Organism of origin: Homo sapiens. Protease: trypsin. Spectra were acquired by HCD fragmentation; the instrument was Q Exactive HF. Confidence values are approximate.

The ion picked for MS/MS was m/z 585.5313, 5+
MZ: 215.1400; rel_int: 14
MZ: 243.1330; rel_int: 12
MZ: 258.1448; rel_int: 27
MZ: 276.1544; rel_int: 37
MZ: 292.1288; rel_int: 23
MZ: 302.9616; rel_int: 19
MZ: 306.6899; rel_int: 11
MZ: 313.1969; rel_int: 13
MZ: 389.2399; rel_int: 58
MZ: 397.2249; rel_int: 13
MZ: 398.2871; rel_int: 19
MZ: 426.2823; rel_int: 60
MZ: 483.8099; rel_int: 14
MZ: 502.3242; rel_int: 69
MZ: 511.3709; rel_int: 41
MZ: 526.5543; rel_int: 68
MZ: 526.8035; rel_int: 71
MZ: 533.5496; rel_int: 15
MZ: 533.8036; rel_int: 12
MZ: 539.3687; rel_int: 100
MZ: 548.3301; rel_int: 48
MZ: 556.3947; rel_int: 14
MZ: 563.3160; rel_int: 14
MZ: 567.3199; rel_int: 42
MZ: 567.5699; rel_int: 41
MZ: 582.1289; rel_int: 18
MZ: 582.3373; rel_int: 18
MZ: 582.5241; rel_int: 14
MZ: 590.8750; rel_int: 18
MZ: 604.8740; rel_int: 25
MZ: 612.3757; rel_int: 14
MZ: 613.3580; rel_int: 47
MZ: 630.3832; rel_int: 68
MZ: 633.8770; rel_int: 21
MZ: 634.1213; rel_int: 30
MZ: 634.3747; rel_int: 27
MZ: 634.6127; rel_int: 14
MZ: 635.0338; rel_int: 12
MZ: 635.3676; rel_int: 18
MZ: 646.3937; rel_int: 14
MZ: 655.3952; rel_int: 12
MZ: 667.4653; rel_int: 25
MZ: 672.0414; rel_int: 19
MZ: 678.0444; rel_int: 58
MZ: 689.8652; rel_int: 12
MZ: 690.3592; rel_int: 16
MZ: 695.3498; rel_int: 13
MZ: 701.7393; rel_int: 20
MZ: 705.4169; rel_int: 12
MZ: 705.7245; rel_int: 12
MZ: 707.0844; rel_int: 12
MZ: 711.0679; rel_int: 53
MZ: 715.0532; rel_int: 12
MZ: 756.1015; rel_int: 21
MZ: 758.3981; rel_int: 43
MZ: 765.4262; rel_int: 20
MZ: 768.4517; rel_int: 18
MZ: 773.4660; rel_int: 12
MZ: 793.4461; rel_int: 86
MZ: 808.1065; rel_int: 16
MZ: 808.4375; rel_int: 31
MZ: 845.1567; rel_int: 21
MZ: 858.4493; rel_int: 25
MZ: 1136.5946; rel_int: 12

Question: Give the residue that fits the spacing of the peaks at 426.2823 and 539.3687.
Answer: A gap of 113.0864 fits leucine or isoleucine (L/I), residue mass 113.0841.

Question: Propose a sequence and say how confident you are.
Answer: RGVIIKGLEEITVHNKDEVYQILEK
Match probability: 99%

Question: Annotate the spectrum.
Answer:
276.1544,y2
389.2399,y3
502.3242,y4
630.3832,y5
793.4461,y6
397.2249,y6++
1136.5946,y9
689.8652,y11++
758.3981,y12++
858.4493,y14++
313.1969,b3
426.2823,b4
539.3687,b5
667.4653,b6
483.8099,b9++
548.3301,b10++
604.8740,b11++
655.3952,b12++
773.4660,b14++
635.0338,b17+++
678.0444,b18+++
711.0679,b19+++
765.4262,b20+++
808.1065,b21+++
258.1448,y2-H2O
612.3757,y5-H2O
613.3580,y5-NH3
306.6899,y5-H2O++
646.3937,b12-H2O++
398.2871,a4
511.3709,a5
582.1289,precursor-NH3^5
215.1400,internal-IT
243.1330,internal-LE
292.1288,internal-YQ
635.3676,b17+++ isotope
808.4375,b21+++ isotope

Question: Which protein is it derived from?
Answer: Kinesin-like protein KIF11 (KIF11, P52732), residues 192 to 216.

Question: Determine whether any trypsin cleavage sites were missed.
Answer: 3 skipped, after R1, K6 and K16.